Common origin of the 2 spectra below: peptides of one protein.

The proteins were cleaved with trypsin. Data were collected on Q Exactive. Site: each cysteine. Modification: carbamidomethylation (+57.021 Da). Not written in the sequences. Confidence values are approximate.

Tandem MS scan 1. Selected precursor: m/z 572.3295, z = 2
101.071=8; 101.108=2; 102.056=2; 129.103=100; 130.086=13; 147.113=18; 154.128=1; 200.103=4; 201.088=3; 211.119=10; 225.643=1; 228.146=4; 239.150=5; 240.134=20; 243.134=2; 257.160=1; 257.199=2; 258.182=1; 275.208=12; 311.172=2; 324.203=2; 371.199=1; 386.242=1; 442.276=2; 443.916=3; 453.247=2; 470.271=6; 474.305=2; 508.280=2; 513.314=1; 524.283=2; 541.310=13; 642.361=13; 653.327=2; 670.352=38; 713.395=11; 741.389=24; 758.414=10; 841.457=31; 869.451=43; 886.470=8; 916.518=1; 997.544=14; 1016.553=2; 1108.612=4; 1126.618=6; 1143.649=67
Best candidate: ARLEAEAQKK (very strong)
Ion assignments:
129.103	y1-18
1143.649	p
869.451	b8
670.352	b6
841.457	a8
741.389	b7
147.113	y1
997.544	b9
642.361	a6
130.086	y1-17
541.310	b5
275.208	y2
713.395	a7
211.119	b2-17
101.071	immonium Q
470.271	b4
200.103	internal-AQ
228.146	b2
201.088	internal-EA
101.108	immonium K
102.056	immonium E
442.276	a4
453.247	b4-17
257.199	y2-18
474.305	y4
524.283	b5-17
243.134	internal-LE
324.203	b3-17
653.327	b6-17
916.518	y8
257.160	internal-QK
513.314	a5
386.242	y3-17
258.182	y2-17
371.199	b7(2+)

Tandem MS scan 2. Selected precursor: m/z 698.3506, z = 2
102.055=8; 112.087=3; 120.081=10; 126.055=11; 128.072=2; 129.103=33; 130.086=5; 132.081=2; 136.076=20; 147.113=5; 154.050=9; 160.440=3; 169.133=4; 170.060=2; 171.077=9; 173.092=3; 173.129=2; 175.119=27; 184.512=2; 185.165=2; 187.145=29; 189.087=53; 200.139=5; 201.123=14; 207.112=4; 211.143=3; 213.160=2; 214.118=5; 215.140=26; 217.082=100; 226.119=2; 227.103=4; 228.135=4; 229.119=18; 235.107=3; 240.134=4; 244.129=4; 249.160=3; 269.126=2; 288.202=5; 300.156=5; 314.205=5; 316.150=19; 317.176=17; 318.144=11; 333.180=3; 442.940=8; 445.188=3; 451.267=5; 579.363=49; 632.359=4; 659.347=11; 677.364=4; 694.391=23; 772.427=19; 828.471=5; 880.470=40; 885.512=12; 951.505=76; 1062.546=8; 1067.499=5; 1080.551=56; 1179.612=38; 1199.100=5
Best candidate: SEVEAWDKYIR (very strong)
Ion assignments:
217.082	b2
951.505	y7
1080.551	y8
189.087	a2
579.363	y4
880.470	y6
1179.612	y9
175.119	y1
694.391	y5
136.076	immonium Y
316.150	b3
229.119	internal-EV
201.123	internal-EV-28
102.055	immonium E
1062.546	y8-18
300.156	internal-VEA
451.267	y3
288.202	y2
677.364	y5-17
244.129	internal-DK
445.188	b4
112.087	immonium R-17

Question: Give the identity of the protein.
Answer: FTR1 family iron permease (FUT82_07540, A0A0B7H0Z9, Treponema phagedenis).

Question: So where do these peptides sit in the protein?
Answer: SEVEAWDKYIR (251-261), ARLEAEAQKK (419-428).

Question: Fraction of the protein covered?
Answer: Coverage 5% (21/428 residues).